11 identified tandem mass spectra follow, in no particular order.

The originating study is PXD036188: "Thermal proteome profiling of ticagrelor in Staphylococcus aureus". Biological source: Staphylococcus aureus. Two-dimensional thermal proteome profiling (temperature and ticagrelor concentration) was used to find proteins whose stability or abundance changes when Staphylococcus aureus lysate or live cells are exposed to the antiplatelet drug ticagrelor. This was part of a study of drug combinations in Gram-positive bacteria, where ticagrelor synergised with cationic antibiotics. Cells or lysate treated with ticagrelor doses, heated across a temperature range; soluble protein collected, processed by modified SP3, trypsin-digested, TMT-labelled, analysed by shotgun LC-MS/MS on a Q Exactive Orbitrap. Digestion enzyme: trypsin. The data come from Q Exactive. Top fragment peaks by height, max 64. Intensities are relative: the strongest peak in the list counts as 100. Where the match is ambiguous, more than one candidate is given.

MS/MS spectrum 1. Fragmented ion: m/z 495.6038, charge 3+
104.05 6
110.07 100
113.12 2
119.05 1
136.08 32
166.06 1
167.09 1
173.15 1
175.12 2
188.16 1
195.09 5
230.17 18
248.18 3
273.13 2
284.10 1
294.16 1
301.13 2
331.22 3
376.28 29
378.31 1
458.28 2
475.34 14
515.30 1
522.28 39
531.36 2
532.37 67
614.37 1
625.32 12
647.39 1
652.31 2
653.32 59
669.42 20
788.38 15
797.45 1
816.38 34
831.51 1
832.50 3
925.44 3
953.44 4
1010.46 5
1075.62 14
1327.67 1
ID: (tmt)-EYMYHGVK(tmt) (prob. 99%)
Chemical formula: C63[13C]8H107N13[15N]2O17S
Mass error: -0.2 ppm
Observed mass: 1483.790 Da
Peak annotations: 110.07 is H immonium, 532.37 is y3, 653.32 is b3, 522.28 is b2, 816.38 is b4, 136.08 is Y immonium, 376.28 is y1, 669.42 is y4, 230.17 is tag ion, 788.38 is a4, 475.34 is y2, 625.32 is a3, 104.05 is M immonium, 195.09 is int HG, 1010.46 is b6, 953.44 is b5, 925.44 is a5, 331.22 is a1, 301.13 is int YH, 273.13 is int YH-CO, 167.09 is int HG-CO, 294.16 is int HGV

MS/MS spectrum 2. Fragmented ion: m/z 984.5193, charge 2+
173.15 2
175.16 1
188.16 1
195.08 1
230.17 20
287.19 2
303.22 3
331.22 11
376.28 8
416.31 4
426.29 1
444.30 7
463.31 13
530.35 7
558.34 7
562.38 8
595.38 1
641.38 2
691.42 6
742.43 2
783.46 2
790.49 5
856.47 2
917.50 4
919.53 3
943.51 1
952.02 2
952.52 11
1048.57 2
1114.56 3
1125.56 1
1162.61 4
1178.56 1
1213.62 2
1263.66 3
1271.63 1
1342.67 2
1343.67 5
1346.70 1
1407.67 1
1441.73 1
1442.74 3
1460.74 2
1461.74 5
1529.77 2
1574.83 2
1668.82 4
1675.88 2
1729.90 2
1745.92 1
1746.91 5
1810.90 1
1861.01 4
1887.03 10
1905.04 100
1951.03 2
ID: (tmt)-TINM(ox)TNEEVEVSK(tmt) (prob. 99%)
Chemical formula: C77[13C]8H144N18[15N]2O30S
Mass error: -2.4 ppm
Observed mass: 1967.024 Da
Peak annotations: 230.17 is tag ion, 463.31 is y2, 331.22 is b1, 952.52 is prec-CH4SO^2, 376.28 is y1, 562.38 is y3, 444.30 is b2, 530.35 is a3, 558.34 is b3, 691.42 is y4, 790.49 is y5, 1162.61 is y8, 416.31 is a2, 303.22 is a1, 1114.56 is b8-CH4SO, 1263.66 is y9, 919.53 is y6, 641.38 is b4-CH4SO, 1342.67 is b10-CH4SO, 1213.62 is b9-CH4SO, 856.47 is b6-CH4SO, 1460.74 is y11-CH4SO, 1048.57 is y7, 742.43 is b5-CH4SO, 1346.70 is y10-CH4SO, 1178.56 is b8, 426.29 is b2-H2O, 1441.73 is b11-CH4SO

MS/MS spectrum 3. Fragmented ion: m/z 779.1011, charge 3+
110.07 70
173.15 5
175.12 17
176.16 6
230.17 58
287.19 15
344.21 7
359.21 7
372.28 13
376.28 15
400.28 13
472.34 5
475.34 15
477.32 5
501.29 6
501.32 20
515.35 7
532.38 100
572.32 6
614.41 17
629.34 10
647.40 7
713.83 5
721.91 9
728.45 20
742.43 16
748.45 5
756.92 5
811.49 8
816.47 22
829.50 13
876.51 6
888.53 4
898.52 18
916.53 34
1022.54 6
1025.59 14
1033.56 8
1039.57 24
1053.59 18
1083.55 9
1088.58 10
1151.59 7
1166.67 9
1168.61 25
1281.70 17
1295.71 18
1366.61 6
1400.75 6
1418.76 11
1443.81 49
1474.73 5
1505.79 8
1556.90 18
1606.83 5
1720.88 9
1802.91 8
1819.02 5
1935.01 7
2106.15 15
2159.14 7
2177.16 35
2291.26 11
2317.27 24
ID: (tmt)-GITINTSHIEYQTDK(tmt)R at M+1 (prob. 90%)
Chemical formula: C96[13C]8H170N26[15N]2O32
Observed mass: 2334.281 Da (M+1 peak)
Peak annotations: 532.38 is y2, 110.07 is H immonium, 230.17 is tag ion, 916.53 is b7, 1168.61 is y7, 1039.57 is y6, 501.32 is b3, 728.45 is b5, 898.52 is b7-H2O, 1053.59 is b8, 1295.71 is b10, 614.41 is b4, 1281.70 is y8, 175.12 is y1, 287.19 is b1, 1025.59 is a8, 400.28 is b2, 829.50 is b6, 372.28 is a2, 1418.76 is y9, 1166.67 is b9, 1720.88 is y12, 1802.91 is b14, 1505.79 is y10, 811.49 is b6-H2O, 515.35 is y2-NH3, 1151.59 is y7-NH3, 1935.01 is y14, 647.40 is y3, 1022.54 is y6-NH3, 1400.75 is y9-H2O, 876.51 is y5, 1606.83 is y11, 748.45 is y4, 888.53 is a7

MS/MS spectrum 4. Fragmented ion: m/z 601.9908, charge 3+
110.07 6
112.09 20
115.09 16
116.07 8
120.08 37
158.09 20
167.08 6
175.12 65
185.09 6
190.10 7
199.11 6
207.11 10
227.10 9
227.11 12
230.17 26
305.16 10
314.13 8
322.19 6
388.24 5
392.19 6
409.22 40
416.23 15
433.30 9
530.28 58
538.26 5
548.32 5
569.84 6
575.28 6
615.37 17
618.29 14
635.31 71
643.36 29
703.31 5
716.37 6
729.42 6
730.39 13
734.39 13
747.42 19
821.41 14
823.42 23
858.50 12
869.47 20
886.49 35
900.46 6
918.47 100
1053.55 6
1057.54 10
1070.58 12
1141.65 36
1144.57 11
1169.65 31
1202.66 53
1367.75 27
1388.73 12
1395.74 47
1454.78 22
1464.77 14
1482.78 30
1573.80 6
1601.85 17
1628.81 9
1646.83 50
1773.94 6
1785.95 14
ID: (tmt)-GENISRPSVPESFR (prob. 99%)
Chemical formula: C75[13C]4H127N22[15N]O25
Mass error: +1.5 ppm
Observed mass: 1802.951 Da
Peak annotations: 918.47 is y8, 635.31 is y5, 175.12 is y1, 530.28 is b3, 1395.74 is b11, 409.22 is y3, 120.08 is F immonium, 1141.65 is a9, 886.49 is b6, 1169.65 is b9, 1482.78 is b12, 643.36 is b4, 1367.75 is a11, 230.17 is tag ion, 1454.78 is a12, 869.47 is b6-NH3, 112.09 is R-NH3 immonium, 158.09 is y1-NH3, 615.37 is a4, 416.23 is b2, 618.29 is y5-NH3, 821.41 is y7, 1464.77 is b12-H2O, 734.39 is y6, 730.39 is b5, 1388.73 is y12, 1070.58 is b8, 858.50 is a6, 1144.57 is y10-NH3, 1057.54 is y9-NH3, 305.16 is y2-NH3, 227.10 is int PE, 314.13 is int PES, 392.19 is y3-NH3, 185.09 is int PS, 900.46 is y8-H2O, 716.37 is y6-H2O, 322.19 is y2, 1053.55 is b8-NH3, 167.08 is int PS-H2O, 199.11 is int PE-CO, 388.24 is a2, 538.26 is y4

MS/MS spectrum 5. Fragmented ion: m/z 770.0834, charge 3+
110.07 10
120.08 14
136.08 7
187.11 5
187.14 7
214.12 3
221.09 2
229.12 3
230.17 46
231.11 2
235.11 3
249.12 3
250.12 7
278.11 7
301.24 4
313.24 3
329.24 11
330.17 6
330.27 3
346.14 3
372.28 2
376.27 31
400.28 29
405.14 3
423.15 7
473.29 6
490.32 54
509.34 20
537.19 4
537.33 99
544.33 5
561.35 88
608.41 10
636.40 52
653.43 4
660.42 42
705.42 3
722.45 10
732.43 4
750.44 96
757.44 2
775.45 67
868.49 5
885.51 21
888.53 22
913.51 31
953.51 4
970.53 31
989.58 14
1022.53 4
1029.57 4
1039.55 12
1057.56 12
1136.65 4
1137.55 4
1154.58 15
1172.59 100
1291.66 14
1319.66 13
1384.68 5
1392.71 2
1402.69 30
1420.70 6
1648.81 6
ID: (tmt)-VAHVNYGSDFTIDVANK(tmt) (prob. 99%)
Chemical formula: C98[13C]8H164N24[15N]2O31
Mass error: +0.8 ppm
Observed mass: 2307.228 Da
Peak annotations: 1172.59 is b9, 537.33 is b3, 750.44 is b5, 561.35 is y3, 775.45 is y5, 490.32 is y2, 636.40 is b4, 230.17 is tag ion, 660.42 is y4, 970.53 is b7, 913.51 is b6, 376.27 is y1, 1402.69 is b11-H2O, 400.28 is b2, 888.53 is y6, 885.51 is a6, 509.34 is a3, 1154.58 is b9-H2O, 1291.66 is a10, 989.58 is y7, 120.08 is F immonium, 1319.66 is b10, 1039.55 is b8-H2O, 1057.56 is b8, 329.24 is b1, 722.45 is a5, 110.07 is H immonium, 608.41 is a4, 423.15 is int YGSD, 278.11 is int NY, 250.12 is int NY-CO, 136.08 is Y immonium, 1420.70 is b11, 473.29 is y2-NH3, 330.17 is int TID, 1648.81 is b13, 544.33 is y3-NH3, 1029.57 is a8, 301.24 is a1, 1136.65 is y8, 732.43 is b5-H2O, 249.12 is int FT, 229.12 is int ID, 214.12 is int VN, 1392.71 is a11, 757.44 is y5-H2O, 221.09 is int YG, 372.28 is a2, 231.11 is int FT-H2O

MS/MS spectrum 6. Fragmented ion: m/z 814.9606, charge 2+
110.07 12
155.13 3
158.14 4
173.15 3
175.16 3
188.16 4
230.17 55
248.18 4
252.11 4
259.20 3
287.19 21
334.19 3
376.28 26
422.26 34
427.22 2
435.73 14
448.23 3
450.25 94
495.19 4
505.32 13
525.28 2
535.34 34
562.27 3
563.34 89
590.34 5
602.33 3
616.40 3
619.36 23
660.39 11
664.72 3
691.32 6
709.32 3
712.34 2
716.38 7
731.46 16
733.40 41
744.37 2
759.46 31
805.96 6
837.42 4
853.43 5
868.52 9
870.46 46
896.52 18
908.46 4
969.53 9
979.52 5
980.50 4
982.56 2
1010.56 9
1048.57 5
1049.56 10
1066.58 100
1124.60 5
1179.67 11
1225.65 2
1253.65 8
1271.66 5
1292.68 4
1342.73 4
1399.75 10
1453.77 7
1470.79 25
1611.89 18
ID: (tmt)-GYLPVHNNEK(tmt) (prob. 99%)
Chemical formula: C68[13C]8H119N17[15N]2O20
Mass error: -1.3 ppm
Observed mass: 1627.907 Da
Peak annotations: 1066.58 is y7, 450.25 is b2, 563.34 is b3, 230.17 is tag ion, 870.46 is y5, 733.40 is y4, 535.34 is a3, 422.26 is a2, 759.46 is b5, 376.28 is y1, 619.36 is y3, 287.19 is b1, 896.52 is b6, 731.46 is a5, 435.73 is y5^2, 505.32 is y2, 110.07 is H immonium, 660.39 is b4, 1179.67 is y8, 1049.56 is y7-NH3, 868.52 is a6, 1010.56 is b7, 969.53 is y6, 1253.65 is b9, 716.38 is y4-NH3, 691.32 is int PVHNNE, 805.96 is prec-H2O^2, 1124.60 is b8, 590.34 is y8^2, 853.43 is y5-NH3, 1048.57 is y7-H2O, 495.19 is int HNNE, 1342.73 is y9, 252.11 is int HN, 334.19 is int PVH, 602.33 is y3-NH3, 448.23 is int PVHN, 259.20 is a1, 562.27 is int PVHNN, 1225.65 is a9, 982.56 is a7, 427.22 is y5-NH3^2, 525.28 is y7-NH3^2

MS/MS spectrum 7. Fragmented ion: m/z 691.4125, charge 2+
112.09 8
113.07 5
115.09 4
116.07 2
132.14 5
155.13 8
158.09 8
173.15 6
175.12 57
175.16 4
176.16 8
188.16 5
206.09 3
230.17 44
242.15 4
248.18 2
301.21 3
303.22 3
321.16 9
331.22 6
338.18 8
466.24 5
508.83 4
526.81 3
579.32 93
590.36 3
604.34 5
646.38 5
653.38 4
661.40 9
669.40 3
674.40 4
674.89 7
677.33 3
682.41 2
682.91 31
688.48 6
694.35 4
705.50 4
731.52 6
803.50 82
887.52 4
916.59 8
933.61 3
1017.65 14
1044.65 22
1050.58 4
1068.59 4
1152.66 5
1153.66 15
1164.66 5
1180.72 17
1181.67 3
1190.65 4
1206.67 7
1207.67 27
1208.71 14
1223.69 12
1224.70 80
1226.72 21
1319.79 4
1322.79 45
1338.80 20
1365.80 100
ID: (tmt)-TK(tmt)DLQYR (prob. 99%)
Chemical formula: C56[13C]8H106N14[15N]2O17
Mass error: -1.9 ppm
Observed mass: 1380.810 Da
Peak annotations: 579.32 is y4, 803.50 is b3, 175.12 is y1, 230.17 is tag ion, 1044.65 is b5, 321.16 is y2-NH3, 916.59 is b4, 338.18 is y2, 112.09 is R-NH3 immonium, 158.09 is y1-NH3, 331.22 is b1, 688.48 is b2, 466.24 is y3, 694.35 is y5, 303.22 is a1, 677.33 is y5-NH3, 682.41 is prec-H2O^2

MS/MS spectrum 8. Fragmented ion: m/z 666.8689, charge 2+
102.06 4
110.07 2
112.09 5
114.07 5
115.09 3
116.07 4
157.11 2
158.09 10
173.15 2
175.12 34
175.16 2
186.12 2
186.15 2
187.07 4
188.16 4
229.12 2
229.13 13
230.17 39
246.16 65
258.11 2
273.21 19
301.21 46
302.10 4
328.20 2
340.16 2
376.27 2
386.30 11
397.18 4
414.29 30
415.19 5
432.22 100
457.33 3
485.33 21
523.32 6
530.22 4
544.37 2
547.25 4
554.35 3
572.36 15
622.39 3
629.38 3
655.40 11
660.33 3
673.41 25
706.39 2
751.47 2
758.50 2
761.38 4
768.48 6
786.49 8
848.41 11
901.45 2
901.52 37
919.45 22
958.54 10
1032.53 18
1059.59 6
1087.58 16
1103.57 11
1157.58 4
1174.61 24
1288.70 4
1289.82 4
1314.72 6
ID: (tmt)-AIASTIDGEAR (prob. 99%)
Chemical formula: C53[13C]4H98N15[15N]O20
Mass error: -1.2 ppm
Observed mass: 1331.723 Da
Peak annotations: 432.22 is y4, 246.16 is y2, 301.21 is b1, 230.17 is tag ion, 901.52 is b7, 175.12 is y1, 414.29 is b2, 673.41 is b5, 919.45 is y9, 485.33 is b3, 273.21 is a1, 1032.53 is y10, 1087.58 is b9, 572.36 is b4, 229.13 is y2-NH3, 655.40 is b5-H2O, 386.30 is a2, 848.41 is y8, 158.09 is y1-NH3, 958.54 is b8, 786.49 is b6, 768.48 is b6-H2O, 1059.59 is a9, 112.09 is R-NH3 immonium, 415.19 is y4-NH3, 530.22 is y5-NH3, 102.06 is E immonium, 547.25 is y5, 302.10 is int DGE, 187.07 is int GE, 761.38 is y7, 554.35 is b4-H2O, 660.33 is y6, 457.33 is a3, 758.50 is a6, 157.11 is y1-H2O, 258.11 is int GEA, 544.37 is a4, 229.12 is int ID

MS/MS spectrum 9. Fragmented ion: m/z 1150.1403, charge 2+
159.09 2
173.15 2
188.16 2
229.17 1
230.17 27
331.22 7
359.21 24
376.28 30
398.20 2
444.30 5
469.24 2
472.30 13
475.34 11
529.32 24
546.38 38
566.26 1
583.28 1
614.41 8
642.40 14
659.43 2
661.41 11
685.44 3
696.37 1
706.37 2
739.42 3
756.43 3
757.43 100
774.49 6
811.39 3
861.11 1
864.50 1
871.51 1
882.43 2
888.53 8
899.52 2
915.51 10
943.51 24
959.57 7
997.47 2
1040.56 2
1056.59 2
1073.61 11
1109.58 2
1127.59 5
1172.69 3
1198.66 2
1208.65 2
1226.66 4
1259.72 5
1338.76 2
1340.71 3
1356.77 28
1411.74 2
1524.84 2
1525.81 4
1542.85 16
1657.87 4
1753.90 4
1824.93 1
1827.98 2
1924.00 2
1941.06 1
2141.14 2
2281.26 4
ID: (tmt)-ELGIDWPSVNANLDAVK(tmt) (prob. 99%)
Chemical formula: C98[13C]8H169N23[15N]2O31
Mass error: +1.5 ppm
Observed mass: 2298.266 Da
Peak annotations: 757.43 is b5, 546.38 is y3, 376.28 is y1, 1356.77 is y11, 230.17 is tag ion, 359.21 is b1, 529.32 is b3, 943.51 is b6, 1542.85 is y12, 642.40 is b4, 472.30 is b2, 1073.61 is y8, 475.34 is y2, 661.41 is y4, 915.51 is a6, 614.41 is a4, 888.53 is y6, 331.22 is a1, 959.57 is y7, 774.49 is y5, 444.30 is a2, 1127.59 is b8, 1259.72 is y10, 1753.90 is b14, 1657.87 is y13, 1226.66 is b9, 1340.71 is b10, 1172.69 is y9, 739.42 is b5-H2O, 1198.66 is a9, 1208.65 is b9-H2O, 1827.98 is y15, 159.09 is W immonium, 1109.58 is b8-H2O, 1056.59 is y8-NH3, 398.20 is int PSVN, 1338.76 is y11-H2O, 469.24 is int PSVNA, 1040.56 is b7, 1411.74 is b11, 1524.84 is y12-H2O, 1924.00 is b16, 1824.93 is b15, 583.28 is int PSVNAN, 1941.06 is y16, 871.51 is y6-NH3

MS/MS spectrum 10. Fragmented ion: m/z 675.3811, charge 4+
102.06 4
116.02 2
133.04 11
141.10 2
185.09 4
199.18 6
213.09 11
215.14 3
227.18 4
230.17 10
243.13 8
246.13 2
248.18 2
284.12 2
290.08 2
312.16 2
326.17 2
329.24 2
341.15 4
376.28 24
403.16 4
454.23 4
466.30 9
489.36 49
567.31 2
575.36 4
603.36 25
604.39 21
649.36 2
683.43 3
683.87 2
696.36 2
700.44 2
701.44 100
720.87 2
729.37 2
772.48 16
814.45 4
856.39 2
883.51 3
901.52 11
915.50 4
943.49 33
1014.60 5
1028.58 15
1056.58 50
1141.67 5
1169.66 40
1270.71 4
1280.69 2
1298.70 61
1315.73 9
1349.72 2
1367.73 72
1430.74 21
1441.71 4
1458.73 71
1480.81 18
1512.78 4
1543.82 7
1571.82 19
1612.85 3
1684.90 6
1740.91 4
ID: (tmt)-VHHPNEILEC(cam)ILIEAPDLK(tmt) (prob. 99%)
Chemical formula: C116[13C]8H202N28[15N]2O34S
Mass error: +0.9 ppm
Observed mass: 2697.495 Da
Peak annotations: 701.44 is y4, 1458.73 is b10, 1298.70 is b9, 1056.58 is b7, 489.36 is y2, 1169.66 is b8, 943.49 is b6, 603.36 is b3, 376.28 is y1, 604.39 is y3, 1430.74 is a10, 1571.82 is b11, 772.48 is y5, 1028.58 is a7, 133.04 is C(cam) immonium, 901.52 is y6, 213.09 is int PD, 230.17 is tag ion, 466.30 is b2, 243.13 is int EI, 1543.82 is a11, 1684.90 is b12, 199.18 is int IL-CO, 1141.67 is a8, 1014.60 is y7, 915.50 is a6, 1270.71 is a9, 227.18 is int IL, 185.09 is int PD-CO, 102.06 is E immonium, 403.16 is int LEC(cam), 454.23 is int PNEI, 1441.71 is b10-NH3, 341.15 is int PNE, 575.36 is a3, 814.45 is b5, 883.51 is y6-H2O, 683.43 is y4-H2O, 215.14 is int EI-CO, 290.08 is int EC(cam), 329.24 is b1, 696.36 is int PNEILE, 720.87 is b10-H2O^2, 1280.69 is b9-H2O, 284.12 is int APD, 326.17 is int PDL, 567.31 is int PNEIL

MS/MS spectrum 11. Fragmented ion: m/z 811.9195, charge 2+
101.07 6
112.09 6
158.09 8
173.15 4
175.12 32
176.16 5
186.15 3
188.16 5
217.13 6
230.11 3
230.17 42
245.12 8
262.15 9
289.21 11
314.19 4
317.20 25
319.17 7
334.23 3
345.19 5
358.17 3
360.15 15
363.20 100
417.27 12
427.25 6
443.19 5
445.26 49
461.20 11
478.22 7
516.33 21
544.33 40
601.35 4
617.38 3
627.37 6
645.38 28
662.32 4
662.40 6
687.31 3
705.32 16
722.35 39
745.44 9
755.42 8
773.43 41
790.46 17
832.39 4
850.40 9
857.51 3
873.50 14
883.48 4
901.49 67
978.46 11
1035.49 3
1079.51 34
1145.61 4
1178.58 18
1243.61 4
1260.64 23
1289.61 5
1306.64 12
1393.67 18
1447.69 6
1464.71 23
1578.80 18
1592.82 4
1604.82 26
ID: (tmt)-SQVTQQPFDTSR (prob. 99%)
Chemical formula: C66[13C]4H112N19[15N]O24
Mass error: -1.1 ppm
Observed mass: 1621.824 Da
Peak annotations: 363.20 is y3, 901.49 is b6, 445.26 is b2, 230.17 is tag ion, 773.43 is b5, 544.33 is b3, 722.35 is y6, 1079.51 is y9, 175.12 is y1, 645.38 is b4, 317.20 is b1, 1260.64 is b9, 516.33 is a3, 1178.58 is y10, 705.32 is y6-NH3, 360.15 is int PFD, 873.50 is a6, 1306.64 is y11, 417.27 is a2, 461.20 is y4-NH3, 289.21 is a1, 978.46 is y8, 745.44 is a5, 850.40 is y7, 262.15 is y2, 245.12 is y2-NH3, 755.42 is b5-H2O, 158.09 is y1-NH3, 478.22 is y4, 627.37 is b4-H2O, 112.09 is R-NH3 immonium, 101.07 is Q immonium, 427.25 is b2-H2O, 345.19 is y3-H2O, 1289.61 is y11-NH3, 1145.61 is b8, 832.39 is y7-H2O, 1243.61 is b9-NH3, 883.48 is b6-H2O, 617.38 is a4, 230.11 is int TQ, 358.17 is int TQQ